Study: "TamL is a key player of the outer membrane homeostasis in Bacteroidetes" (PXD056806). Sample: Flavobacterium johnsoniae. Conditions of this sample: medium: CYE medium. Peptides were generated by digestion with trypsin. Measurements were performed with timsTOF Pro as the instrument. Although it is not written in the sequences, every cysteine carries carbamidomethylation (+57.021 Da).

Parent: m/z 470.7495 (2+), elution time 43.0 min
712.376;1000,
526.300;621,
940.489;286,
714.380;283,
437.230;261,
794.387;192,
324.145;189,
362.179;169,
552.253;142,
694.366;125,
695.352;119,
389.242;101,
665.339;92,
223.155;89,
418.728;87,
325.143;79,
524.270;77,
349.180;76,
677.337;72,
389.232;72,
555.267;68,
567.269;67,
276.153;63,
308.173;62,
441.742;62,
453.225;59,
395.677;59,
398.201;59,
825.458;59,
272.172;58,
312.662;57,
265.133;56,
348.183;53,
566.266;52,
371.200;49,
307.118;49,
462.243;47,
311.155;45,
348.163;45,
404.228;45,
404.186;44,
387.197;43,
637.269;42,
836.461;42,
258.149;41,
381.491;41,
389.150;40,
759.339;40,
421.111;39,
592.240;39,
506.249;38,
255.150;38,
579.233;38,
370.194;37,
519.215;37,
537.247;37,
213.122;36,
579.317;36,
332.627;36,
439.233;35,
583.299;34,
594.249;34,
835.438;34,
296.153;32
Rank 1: DLWHIEK
Confidence: secure, 99%
Modified residues: none | Elemental formula: C44H65N11O12 | Intensity explained: 56% | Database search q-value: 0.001 | Measured neutral mass: 939.484 Da | Termini: one end was not made by the enzyme
Identified fragments: 258.149 is y2-H2O | 276.153 is y2 | 324.145 is int(WH) | 348.183 is y5-NH3²⁺ | 387.197 is a3 | 389.242 is y3 | 404.228 is y6-H2O²⁺ | 437.230 is int(LWH) | 462.243 is prec-NH3²⁺ | 526.300 is y4 | 552.253 is b4 | 665.339 is b5 | 694.366 is y5-H2O | 695.352 is y5-NH3 | 712.376 is y5 | 794.387 is b6 | 825.458 is y6 | 940.489 is prec